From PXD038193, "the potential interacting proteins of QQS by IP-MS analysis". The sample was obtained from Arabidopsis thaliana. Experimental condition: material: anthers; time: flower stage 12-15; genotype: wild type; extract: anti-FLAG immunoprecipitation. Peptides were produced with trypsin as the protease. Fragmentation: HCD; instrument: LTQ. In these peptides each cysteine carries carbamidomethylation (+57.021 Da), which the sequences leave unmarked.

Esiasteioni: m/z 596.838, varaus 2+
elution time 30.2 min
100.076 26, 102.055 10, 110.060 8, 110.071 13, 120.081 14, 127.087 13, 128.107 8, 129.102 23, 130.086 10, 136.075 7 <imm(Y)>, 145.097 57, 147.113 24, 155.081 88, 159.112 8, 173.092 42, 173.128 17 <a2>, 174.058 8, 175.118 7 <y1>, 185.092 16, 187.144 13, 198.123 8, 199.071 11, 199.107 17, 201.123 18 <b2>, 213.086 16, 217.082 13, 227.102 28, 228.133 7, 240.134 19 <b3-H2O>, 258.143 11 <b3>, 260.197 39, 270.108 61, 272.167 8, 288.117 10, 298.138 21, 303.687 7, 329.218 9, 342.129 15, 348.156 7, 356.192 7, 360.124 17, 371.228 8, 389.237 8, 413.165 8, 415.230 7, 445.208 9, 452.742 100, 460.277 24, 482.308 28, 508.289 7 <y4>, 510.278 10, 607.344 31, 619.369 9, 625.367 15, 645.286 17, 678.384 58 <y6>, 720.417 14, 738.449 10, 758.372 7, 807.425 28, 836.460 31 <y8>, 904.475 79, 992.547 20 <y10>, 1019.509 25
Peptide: VTGVGTGIYLGR (prob. 0.90)
Monoisotopic mass: 1191.6612 Da
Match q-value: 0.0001
Probable second peptide in the scan: INQVLPIGGPGK, charge 2, m/z 596.86; its peaks: y1 147.113, b2 228.133, b3 356.192, y5 415.230, y7 625.367, y8 738.449